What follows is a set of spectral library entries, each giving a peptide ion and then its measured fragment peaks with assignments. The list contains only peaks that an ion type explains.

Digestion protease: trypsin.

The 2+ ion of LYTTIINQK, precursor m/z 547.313
249.158 302 a2
258.139 66 y2-NH3
277.150 106 b2
372.188 120 y3-NH3
389.213 305 y3
451.250 70 a4
479.245 74 b4
485.262 66 y4-NH3
502.295 511 y4
615.379 259 y5
716.426 999 y6
817.470 705 y7
962.519 128 y8-H2O
980.543 170 y8
Confidence: near certain

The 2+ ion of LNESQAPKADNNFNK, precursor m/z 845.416
357.178 13 b3
408.230 11 y3
522.263 18 y4
554.255 18 b5-H2O
572.264 12 b5
636.305 21 y5
763.846 14 b14-NH3²⁺
772.362 11 b14²⁺
822.371 30 y7
836.421 11 precursor-H2O²⁺
836.899 43 precursor-NH3²⁺
837.400 61 precursor-NH3²⁺ M+1
939.492 14 b9
1047.524 78 y9
1118.559 10 y10
1689.824 999 precursor
Confidence: near certain

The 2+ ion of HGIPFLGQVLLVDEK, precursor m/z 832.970
308.173 51 b3
425.739 37 b8²⁺
475.267 20 b9²⁺
552.287 62 b5
588.349 35 b11²⁺
588.854 41 b11²⁺ M+1
637.884 25 b12²⁺
665.368 49 b6
735.930 33 y13²⁺
850.451 28 b8
949.520 81 b9
1000.552 37 y9
1357.767 107 y12
1664.930 999 precursor
Confidence: near certain

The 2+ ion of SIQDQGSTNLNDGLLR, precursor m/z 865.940
329.182 175 b3
444.216 229 b4
458.313 517 y4
554.263 121 b5-H2O
572.274 199 b5
629.285 155 b6
687.384 787 y6
693.348 242 y13-NH3²⁺
800.469 726 y7
856.939 451 precursor-H2O²⁺
913.386 116 b9-H2O
914.511 302 y8
998.523 234 y9-NH3
1015.554 365 y9
1044.483 139 b10
1102.588 190 y10
1159.591 372 y11
1287.671 309 y12
1402.706 173 y13
1530.751 970 y14
1730.876 999 precursor
Confidence: near certain